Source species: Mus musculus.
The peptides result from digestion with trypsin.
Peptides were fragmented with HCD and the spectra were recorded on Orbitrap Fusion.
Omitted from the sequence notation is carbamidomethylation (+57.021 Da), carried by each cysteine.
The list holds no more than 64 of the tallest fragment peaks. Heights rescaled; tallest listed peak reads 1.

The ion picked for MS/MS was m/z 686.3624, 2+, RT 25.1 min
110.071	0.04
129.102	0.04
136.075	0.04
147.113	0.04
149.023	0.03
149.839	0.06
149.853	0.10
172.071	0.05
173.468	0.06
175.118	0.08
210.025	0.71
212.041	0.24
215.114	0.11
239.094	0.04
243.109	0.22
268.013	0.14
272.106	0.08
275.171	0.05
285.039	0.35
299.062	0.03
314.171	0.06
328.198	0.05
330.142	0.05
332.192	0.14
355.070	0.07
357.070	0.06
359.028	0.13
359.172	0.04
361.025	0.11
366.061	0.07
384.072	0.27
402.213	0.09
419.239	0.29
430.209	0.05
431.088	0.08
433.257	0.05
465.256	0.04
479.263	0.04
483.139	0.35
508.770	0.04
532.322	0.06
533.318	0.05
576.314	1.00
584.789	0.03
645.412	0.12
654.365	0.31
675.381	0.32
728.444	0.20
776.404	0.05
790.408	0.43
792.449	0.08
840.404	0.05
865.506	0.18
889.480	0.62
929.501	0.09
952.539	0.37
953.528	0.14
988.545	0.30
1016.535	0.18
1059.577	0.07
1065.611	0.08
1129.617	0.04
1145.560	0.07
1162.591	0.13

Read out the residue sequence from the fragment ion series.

The precursor at m/z 686.3624, charge 2+, has a neutral mass of 1370.710 Da.

y series, C-terminal end first, starting from the mass of water plus a proton (19.018):
y1 175.118: +156.100 = R
y3 419.239: +244.121 = maybe F + P, or L/I + M; order not shown
y4 532.322: +113.083 = L/I
y5 645.412: +113.090 = L/I
y6 792.449: +147.037 = M(+15.99)
y7 929.501: +137.052 = H
y8 1016.535: +87.034 = S
y9 1129.617: +113.082 = L/I
Mass difference, last y ion to MH+: 242.10 = maybe N + Q; order not shown

In the b series, reading runs from the N-terminus and begins at a proton (1.007):
b ion 172.071: +171.064 = maybe G + N; order not shown
b ion 243.109: +71.038 = A
b ion 840.404: +597.295 = a gap, left open

Reading, N- to C-terminus: [171.064]ALSHM(ox)LL[244.121]R (unresolved stretches are given as masses). L stands for leucine or isoleucine, which have the same mass.

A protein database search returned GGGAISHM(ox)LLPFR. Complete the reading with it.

GGG accounts for the 171.064 gap (calc. 171.064).
PF accounts for the 244.121 gap (calc. 244.121).
Peptide mass: 1370.713 Da (calculated).

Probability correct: 99%
Peaks accounted for: 110.071 (H immonium), 172.071 (b3), 175.118 (y1), 215.114 (a4), 243.109 (b4), 402.213 (y3-NH3), 419.239 (y3), 433.257 (y7-CH4SO(2+)), 465.256 (y7(2+)), 508.770 (y8(2+)), 532.322 (y4), 645.412 (y5), 654.365 (parent-CH4SO(2+)), 728.444 (y6-CH4SO), 776.404 (b9-CH4SO), 792.449 (y6), 840.404 (b9), 865.506 (y7-CH4SO), 929.501 (y7), 952.539 (y8-CH4SO), 1016.535 (y8), 1129.617 (y9)